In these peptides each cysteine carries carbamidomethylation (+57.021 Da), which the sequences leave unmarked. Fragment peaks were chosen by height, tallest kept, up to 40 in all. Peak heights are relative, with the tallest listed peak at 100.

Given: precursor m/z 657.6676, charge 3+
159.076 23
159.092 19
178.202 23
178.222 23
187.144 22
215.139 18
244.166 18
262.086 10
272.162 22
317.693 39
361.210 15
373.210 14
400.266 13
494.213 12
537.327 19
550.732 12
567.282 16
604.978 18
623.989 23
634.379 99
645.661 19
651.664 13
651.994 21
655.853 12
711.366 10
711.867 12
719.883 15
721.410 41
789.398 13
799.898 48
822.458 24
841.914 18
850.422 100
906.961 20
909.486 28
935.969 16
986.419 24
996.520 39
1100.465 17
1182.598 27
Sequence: TGITCQKWSSTSPHRPK [firm]
Elemental formula: C84H135N27O26S | Precursor mass error: +0.9 ppm | Explained intensity: 85% | Cleavages seen: 15 of 16 | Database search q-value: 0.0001 | Order not shown by the fragments: P16-K17
Peak assignments: 159.076 b(2), 159.092 W immonium, 187.144 internal-IT-CO, 215.139 internal-IT, 244.166 y(2), 262.086 internal-TC, 272.162 b(3), 317.693 y(5)++, 361.210 y(6)++, 373.210 b(4), 400.266 y(3), 537.327 y(4), 567.282 y(14)+++, 604.978 y(15)+++, 623.989 y(16)+++, 634.379 y(5), 651.664 parent-H2O+++, 651.994 parent-NH3+++, 655.853 y(11)++, 711.366 y(12)-NH3++, 711.867 y(12)-NH3++ isotope, 719.883 y(12)++, 721.410 y(6), 789.398 b(7), 799.898 y(13)++, 822.458 y(7), 841.914 y(14)-NH3++, 850.422 y(14)++, 906.961 y(15)++, 909.486 y(8), 996.520 y(9), 1182.598 y(10)

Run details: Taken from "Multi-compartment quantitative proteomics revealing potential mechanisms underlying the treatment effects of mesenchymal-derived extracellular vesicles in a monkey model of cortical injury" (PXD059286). Taxonomy: Macaca mulatta. Recorded for this sample: material: depleted plasma; health: cortical injury of primary motor cortex; time: 14 days after injury (before second infusion). The digesting enzyme was trypsin. Fragmentation: HCD; instrument: Orbitrap Fusion Lumos.